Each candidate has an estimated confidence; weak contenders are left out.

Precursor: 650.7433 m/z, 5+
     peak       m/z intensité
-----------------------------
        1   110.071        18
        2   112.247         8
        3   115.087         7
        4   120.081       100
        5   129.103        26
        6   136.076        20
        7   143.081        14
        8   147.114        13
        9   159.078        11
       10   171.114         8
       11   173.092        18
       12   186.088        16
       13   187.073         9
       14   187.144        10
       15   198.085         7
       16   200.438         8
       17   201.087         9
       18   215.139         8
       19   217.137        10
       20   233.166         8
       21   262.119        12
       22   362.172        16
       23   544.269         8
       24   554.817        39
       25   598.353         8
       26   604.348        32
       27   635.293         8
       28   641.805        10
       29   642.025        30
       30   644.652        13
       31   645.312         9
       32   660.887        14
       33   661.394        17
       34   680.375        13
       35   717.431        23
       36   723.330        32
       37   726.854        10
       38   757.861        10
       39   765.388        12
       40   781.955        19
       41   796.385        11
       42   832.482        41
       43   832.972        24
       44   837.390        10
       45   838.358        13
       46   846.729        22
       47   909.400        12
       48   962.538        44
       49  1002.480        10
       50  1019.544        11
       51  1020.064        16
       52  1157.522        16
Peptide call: AALQTIGEDQGQNPYTELLVLEAHRDIVR, probability 90%
Formula: C141H229N41O47
Calculated mass: 3248.6790 Da
Matched intensity: 39%
Cleavages seen: 10 of 28
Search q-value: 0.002
Source protein: WD repeat-containing protein 41 (Wdr41, Q3UDP0)
Measured neutral mass: 3248.680 Da
Residues the ladder does not order: L3-I6, G7-Q12, P14-Y15, L21-R29
Peak annotations: 962.538: y16^2+, 832.482: y14^2+, 554.817: y9^2+, 604.348: y10^2+, 642.025: y16^3+, 717.431: y12^2+, 136.076: immonium Y, 781.955: y13^2+, 110.071: immonium H, 661.394: y11^2+ iso1, 362.172: int PYT, 660.887: y11^2+, 143.081: b2, 1019.544: y17^2+, 598.353: b6, 115.087: a2

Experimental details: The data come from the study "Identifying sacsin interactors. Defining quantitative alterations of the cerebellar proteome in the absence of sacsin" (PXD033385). Species listed for the study: Homo sapiens and Mus musculus. Recorded for this sample: strain: C57BL/6; material: cerebellum; genotype: wild type; extract: whole tissue lysate (8 M urea); method: Orbitrap Exploris 480. Cleaved with trypsin. These are HCD spectra.